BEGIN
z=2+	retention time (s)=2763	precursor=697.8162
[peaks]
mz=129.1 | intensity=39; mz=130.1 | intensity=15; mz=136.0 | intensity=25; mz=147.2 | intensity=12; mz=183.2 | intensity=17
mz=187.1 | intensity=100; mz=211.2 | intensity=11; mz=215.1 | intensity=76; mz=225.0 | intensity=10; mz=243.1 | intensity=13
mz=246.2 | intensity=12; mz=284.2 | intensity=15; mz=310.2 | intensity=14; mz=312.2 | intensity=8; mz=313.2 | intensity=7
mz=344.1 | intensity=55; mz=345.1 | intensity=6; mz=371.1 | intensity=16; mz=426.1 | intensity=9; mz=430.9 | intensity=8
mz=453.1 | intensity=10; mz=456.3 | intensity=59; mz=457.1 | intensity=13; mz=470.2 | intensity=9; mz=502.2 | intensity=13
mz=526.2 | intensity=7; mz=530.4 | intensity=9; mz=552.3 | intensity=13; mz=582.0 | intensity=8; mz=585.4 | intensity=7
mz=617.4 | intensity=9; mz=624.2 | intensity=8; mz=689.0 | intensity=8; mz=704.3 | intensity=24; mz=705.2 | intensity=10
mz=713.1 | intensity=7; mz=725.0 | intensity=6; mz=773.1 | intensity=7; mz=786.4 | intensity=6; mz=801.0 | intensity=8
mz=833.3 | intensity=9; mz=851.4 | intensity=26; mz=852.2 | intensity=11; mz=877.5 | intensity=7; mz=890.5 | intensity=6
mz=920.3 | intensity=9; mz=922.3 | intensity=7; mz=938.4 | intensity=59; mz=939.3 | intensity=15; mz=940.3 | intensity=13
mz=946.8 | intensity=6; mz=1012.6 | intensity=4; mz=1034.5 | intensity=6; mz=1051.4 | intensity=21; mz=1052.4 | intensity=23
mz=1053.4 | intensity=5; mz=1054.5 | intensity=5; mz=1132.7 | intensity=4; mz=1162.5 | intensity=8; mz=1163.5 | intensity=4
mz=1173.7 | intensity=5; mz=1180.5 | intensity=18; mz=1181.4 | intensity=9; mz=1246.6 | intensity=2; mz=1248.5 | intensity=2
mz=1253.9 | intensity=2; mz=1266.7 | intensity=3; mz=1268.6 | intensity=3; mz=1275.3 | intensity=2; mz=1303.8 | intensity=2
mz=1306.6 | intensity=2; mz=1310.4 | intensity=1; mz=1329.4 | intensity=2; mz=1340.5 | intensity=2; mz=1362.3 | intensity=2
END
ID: DVELSFSDMSHK (99%)
Calculated monoisotopic mass: 1393.6184 Da; Error: -0.4 ppm; Intensity explained: 59%; Cleavages seen: 10 of 11; Observed mass: 1393.618 Da
Ions assigned: 187.1 = a(2), 215.1 = b(2), 938.4 = y(8), 344.1 = b(3), 129.1 = y(1)-H2O, 851.4 = y(7), 704.3 = y(6), 1051.4 = y(9), 1180.5 = y(10), 371.1 = y(3), 939.3 = y(8) isotope, 284.2 = y(2), 502.2 = y(4), 147.2 = y(1), 852.2 = y(7) isotope, 705.2 = y(6) isotope, 920.3 = y(8)-H2O, 426.1 = y(7)(2+), 1181.4 = y(10) isotope, 470.2 = y(8)(2+), 617.4 = y(5), 833.3 = y(7)-H2O, 582.0 = y(10)-H2O(2+), 1162.5 = y(10)-H2O, 689.0 = parent-H2O(2+), 1034.5 = y(9)-NH3, 1248.5 = b(11)

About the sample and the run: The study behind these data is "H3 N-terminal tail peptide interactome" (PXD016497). Sample species: Xenopus laevis. Enzyme: trypsin. For these measurements the instrument was Orbitrap Fusion and fragmentation was done by HCD. Expect fragment mass errors of up to 0.5 m/z.